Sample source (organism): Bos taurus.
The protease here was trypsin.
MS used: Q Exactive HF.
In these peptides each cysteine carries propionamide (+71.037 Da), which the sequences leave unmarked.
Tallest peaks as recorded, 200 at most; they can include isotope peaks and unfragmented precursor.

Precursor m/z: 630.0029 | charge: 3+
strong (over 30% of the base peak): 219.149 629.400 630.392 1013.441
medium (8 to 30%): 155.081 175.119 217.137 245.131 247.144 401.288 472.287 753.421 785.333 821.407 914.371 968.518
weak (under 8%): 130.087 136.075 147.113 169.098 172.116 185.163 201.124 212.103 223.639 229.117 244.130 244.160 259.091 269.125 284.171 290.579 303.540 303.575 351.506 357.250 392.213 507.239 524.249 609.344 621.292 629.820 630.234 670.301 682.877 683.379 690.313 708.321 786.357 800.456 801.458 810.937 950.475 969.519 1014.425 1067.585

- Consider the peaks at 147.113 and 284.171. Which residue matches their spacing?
  Peak-to-peak difference 137.058; matches histidine (H), residue mass 137.059.

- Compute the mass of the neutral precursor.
  Neutral mass = 3 × (m/z − 1.00728) = 1886.987 Da.

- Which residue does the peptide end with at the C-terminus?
  That is lysine (K).

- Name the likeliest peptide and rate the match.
  GPGGPASPSLVSQEQLVHK
How sure: 0.99
Other possibilities: nothing close

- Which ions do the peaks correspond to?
  968.518 = y8 | 821.407 = b10 | 753.421 = y6 | 155.081 = b2 | 147.113 = y1 | 212.103 = b3 | 1067.585 = y9 | 269.125 = b4 | 284.171 = y2 | 524.249 = b7 | 969.519 = y8+i | 683.379 = y12^2+i | 682.877 = y12^2 | 690.313 = b9-H2O | 708.321 = b9 | 621.292 = b8 | 130.087 = y1-NH3
Further peaks fit a co-eluting peptide: FVVEDYDASSK, 2+, precursor 630.29. Ions: 247.144 = b2 | 392.213 = y4 | 507.239 = y5 | 670.301 = y6 | 785.333 = y7 | 914.371 = y8 | 1013.441 = y9